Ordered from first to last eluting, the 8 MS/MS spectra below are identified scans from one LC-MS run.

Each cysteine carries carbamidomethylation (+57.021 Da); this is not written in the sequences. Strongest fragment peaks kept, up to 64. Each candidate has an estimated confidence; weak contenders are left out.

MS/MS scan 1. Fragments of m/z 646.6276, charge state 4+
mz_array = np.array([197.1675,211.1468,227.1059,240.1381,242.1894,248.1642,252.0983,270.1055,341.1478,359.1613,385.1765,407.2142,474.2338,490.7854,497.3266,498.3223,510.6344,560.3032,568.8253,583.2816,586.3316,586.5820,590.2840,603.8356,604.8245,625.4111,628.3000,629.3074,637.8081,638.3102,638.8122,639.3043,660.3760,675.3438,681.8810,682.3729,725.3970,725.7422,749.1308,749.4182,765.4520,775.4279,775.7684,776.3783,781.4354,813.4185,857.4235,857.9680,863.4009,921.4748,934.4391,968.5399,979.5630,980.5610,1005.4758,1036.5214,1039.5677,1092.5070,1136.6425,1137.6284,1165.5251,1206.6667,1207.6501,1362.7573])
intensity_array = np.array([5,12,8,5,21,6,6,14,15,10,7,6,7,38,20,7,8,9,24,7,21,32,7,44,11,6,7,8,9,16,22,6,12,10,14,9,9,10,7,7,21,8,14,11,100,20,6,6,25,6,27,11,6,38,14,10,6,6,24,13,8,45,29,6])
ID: LKPATDKDGKPLLPEPEEKPKPR [90%]
Protein match: Calpastatin (CAST, P20810)
Species: Homo sapiens
Fragment ions:
497.3266 y4
625.4111 y5
980.5610 y8
490.7854 y8++
1206.6667 y10
603.8356 y10++
660.3760 y11++
765.4520 y13++
510.6344 y13+++
979.5630 y17++
725.3970 y19+++
781.4354 y21+++
586.3316 y21++++
242.1894 b2
359.1613 internal DKD
385.1765 internal PATD
628.3000 internal PATDKD
586.5820 y21++++ isotope

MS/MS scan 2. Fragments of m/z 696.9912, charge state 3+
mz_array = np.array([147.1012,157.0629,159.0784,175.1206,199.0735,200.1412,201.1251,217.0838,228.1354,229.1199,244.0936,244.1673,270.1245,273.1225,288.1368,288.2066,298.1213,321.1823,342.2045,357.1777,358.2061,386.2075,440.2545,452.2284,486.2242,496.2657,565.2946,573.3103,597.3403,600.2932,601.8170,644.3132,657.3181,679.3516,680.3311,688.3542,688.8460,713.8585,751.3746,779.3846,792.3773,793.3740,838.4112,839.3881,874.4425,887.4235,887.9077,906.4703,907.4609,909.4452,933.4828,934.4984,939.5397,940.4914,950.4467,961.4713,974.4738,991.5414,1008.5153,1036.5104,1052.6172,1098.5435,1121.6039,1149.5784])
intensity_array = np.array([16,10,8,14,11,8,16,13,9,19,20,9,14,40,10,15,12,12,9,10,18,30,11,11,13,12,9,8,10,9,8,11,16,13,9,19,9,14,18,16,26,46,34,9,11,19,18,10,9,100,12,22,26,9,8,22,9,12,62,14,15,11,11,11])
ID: EWSEMINTHSAEEQEIR [90%]
Protein match: 1-phosphatidylinositol 4,5-bisphosphate phosphodiesterase beta-4 (PLCB4, Q15147)
Species: Homo sapiens
Fragment ions:
175.1206 y1
288.2066 y2
874.4425 y7
961.4713 y8
1098.5435 y9
600.2932 y10++
657.3181 y11++
713.8585 y12++
779.3846 y13++
887.4235 y15++
298.1213 b2-H2O
288.1368 a2

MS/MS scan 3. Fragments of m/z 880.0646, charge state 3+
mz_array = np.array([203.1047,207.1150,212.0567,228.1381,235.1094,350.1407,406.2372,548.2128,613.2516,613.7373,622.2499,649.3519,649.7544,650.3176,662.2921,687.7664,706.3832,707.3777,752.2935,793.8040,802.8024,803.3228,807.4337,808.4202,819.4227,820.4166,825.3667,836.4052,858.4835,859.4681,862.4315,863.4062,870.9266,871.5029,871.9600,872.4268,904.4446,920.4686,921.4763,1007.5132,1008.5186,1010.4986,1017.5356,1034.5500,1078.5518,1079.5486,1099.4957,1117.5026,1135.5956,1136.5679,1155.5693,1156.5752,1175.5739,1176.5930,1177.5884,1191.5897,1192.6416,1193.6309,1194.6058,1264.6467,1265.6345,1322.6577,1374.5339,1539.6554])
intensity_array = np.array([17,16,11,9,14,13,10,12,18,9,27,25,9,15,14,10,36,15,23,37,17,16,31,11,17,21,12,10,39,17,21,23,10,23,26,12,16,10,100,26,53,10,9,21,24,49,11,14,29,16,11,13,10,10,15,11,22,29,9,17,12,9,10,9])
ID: VQHCHYCGGSGMETINTGPFVMR [90%]
Protein match: DnaJ homolog subfamily A member 3, mitochondrial (DNAJA3, Q96EY1)
Species: Homo sapiens
Fragment ions:
649.3519 y5
706.3832 y6
807.4337 y7
921.4763 y8
1034.5500 y9
1135.5956 y10
1264.6467 y11
228.1381 b2
662.2921 b5
825.3667 b6
622.2499 b11++
1374.5339 b12
687.7664 b12++
752.2935 b13++
802.8024 b14++
1117.5026 b20++
904.4446 y8-NH3
1017.5356 y9-NH3
613.2516 b11-H2O++
613.7373 b11-NH3++
793.8040 b14-H2O++

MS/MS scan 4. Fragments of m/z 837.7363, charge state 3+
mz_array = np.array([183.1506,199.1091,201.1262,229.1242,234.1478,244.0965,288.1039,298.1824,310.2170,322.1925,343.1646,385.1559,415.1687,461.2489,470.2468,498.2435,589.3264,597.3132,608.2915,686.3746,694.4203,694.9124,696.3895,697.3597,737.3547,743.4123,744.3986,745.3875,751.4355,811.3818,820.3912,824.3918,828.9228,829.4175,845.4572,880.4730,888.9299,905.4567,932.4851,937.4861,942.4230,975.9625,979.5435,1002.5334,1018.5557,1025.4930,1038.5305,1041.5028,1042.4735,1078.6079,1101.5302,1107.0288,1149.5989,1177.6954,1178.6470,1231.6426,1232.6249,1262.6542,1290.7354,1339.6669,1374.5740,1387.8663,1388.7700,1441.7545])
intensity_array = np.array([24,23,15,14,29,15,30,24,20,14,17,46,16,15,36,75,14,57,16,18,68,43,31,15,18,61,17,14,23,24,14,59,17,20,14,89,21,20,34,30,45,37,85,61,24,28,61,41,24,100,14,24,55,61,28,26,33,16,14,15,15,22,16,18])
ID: AEHPVYNMVMSDVTISCTSLEK [90%]
Protein match: DNA topoisomerase 2-binding protein 1 (TOPBP1, Q92547)
Species: Homo sapiens
Fragment ions:
737.3547 y6
824.3918 y7
937.4861 y8
1038.5305 y9
1339.6669 y12
811.3818 b7
942.4230 b8
1041.5028 b9
1374.5740 b12

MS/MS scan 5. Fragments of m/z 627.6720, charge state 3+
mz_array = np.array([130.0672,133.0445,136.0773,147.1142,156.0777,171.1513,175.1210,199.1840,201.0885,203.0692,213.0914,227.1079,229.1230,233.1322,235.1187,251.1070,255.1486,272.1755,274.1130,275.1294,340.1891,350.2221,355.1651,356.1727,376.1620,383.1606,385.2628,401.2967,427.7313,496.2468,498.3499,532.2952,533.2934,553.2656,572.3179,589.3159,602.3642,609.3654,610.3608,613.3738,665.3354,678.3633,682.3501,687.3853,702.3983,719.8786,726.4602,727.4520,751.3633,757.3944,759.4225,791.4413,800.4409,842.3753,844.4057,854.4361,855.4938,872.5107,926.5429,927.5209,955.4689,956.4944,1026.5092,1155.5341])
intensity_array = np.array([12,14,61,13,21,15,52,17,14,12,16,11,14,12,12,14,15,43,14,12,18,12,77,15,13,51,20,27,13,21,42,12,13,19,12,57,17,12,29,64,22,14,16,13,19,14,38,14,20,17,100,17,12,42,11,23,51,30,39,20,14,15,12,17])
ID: VIHNSMCIAEIDLIPR [99%]
Protein match: TGF-beta receptor type-1 (TGFBR1, P36897)
Species: Homo sapiens
Fragment ions:
175.1210 y1
272.1755 y2
385.2628 y3
498.3499 y4
613.3738 y5
726.4602 y6
926.5429 y8
350.2221 b3
682.3501 b6
842.3753 b7
955.4689 b8
1026.5092 b9
1155.5341 b10
255.1486 y2-NH3
757.3944 y13-H2O++
533.2934 b5-H2O
133.0445 imm(C(cam))

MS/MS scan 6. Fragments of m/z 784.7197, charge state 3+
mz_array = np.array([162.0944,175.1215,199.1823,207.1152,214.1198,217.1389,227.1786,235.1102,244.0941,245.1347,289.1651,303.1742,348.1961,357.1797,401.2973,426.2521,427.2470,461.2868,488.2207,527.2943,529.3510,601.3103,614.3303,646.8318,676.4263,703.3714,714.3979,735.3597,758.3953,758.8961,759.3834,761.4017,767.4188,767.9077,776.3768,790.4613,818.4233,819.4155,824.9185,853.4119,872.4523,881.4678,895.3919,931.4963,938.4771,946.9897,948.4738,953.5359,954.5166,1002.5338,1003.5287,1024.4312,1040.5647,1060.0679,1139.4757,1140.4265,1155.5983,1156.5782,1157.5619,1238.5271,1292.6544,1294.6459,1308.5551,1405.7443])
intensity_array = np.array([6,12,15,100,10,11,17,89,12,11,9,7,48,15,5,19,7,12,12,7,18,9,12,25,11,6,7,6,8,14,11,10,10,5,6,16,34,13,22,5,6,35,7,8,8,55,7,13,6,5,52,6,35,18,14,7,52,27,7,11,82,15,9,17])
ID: SSPSLDQMFDAEILGFSTPPGR [90%]
Protein match: Protein SYS1 homolog (SYS1, Q8N2H4)
Species: Homo sapiens
Fragment ions:
175.1215 y1
426.2521 y4
527.2943 y5
614.3303 y6
761.4017 y7
818.4233 y8
931.4963 y9
819.4155 y15++
1308.5551 b12
1155.5983 y11-H2O

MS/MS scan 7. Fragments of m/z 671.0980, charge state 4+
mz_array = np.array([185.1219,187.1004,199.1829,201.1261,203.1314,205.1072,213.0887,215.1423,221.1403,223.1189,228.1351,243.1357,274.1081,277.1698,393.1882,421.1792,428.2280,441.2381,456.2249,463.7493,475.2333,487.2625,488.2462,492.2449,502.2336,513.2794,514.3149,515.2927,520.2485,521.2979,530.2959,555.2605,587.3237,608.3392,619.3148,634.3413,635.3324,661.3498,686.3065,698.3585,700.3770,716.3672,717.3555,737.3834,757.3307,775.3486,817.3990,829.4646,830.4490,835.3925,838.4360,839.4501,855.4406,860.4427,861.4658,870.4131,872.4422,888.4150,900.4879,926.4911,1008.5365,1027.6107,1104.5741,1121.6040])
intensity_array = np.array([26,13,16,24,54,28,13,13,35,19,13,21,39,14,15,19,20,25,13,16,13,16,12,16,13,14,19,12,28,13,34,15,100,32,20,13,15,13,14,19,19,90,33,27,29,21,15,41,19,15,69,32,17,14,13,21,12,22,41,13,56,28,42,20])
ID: SADFVVESIGSEVGSLGFAIEGPSQAK [90%]
Protein match: Filamin-B (FLNB, O75369)
Species: Homo sapiens
Fragment ions:
530.2959 y5
587.3237 y6
716.3672 y7
829.4646 y8
900.4879 y9
1104.5741 y11
274.1081 b3
421.1792 b4
520.2485 b5
619.3148 b6
835.3925 b8
201.1261 y2-NH3
513.2794 y5-NH3
698.3585 y7-H2O
502.2336 b5-H2O
817.3990 b8-H2O

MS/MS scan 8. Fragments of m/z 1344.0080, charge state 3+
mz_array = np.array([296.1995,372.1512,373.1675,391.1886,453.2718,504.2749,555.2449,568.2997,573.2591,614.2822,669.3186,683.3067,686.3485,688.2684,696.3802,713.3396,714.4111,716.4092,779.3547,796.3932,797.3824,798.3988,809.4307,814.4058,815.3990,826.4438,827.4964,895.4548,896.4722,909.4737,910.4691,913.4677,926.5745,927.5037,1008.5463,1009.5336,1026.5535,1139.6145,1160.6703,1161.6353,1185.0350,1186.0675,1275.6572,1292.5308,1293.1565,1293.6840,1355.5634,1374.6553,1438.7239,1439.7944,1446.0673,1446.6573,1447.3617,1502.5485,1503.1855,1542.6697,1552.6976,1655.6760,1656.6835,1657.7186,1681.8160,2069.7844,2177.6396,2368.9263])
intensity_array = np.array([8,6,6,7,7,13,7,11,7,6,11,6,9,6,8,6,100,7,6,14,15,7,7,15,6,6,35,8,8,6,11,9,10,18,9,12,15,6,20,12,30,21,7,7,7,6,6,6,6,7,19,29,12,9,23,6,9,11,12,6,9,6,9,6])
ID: ISIENEQLVIGSYSQPSDSWDKDYDSFVLPLLEDK [90%]
Protein match: Twinfilin-1 (TWF1, Q12792)
Species: Homo sapiens
Fragment ions:
391.1886 y3
504.2749 y4
714.4111 y6
827.4964 y7
926.5745 y8
1160.6703 y10
1438.7239 y12
686.3485 b6
814.4058 b7
927.5037 b8
1026.5535 b9
1139.6145 b10
1552.6976 b27++
373.1675 y3-H2O
696.3802 y6-H2O
296.1995 b3-H2O
669.3186 b6-NH3
796.3932 b7-H2O
797.3824 b7-NH3
909.4737 b8-H2O
910.4691 b8-NH3
1008.5463 b9-H2O
1009.5336 b9-NH3
568.2997 internal PLLED
688.2684 internal PSDSWD

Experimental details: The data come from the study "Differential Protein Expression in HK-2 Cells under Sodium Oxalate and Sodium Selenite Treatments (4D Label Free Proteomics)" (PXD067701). The sample under study is from Homo sapiens. Human proximal tubular HK-2 cells were exposed to sodium oxalate (with sodium selenite also studied) to investigate oxalate-induced injury and ferroptosis by label-free proteomics. These runs hold untreated HK-2 cells and sodium oxalate-treated cells, three replicates each. Conditions of this sample: strain: HK-2; material: cells. The peptides come from proteins digested with trypsin. Instrument and fragmentation method: Q Exactive, HCD.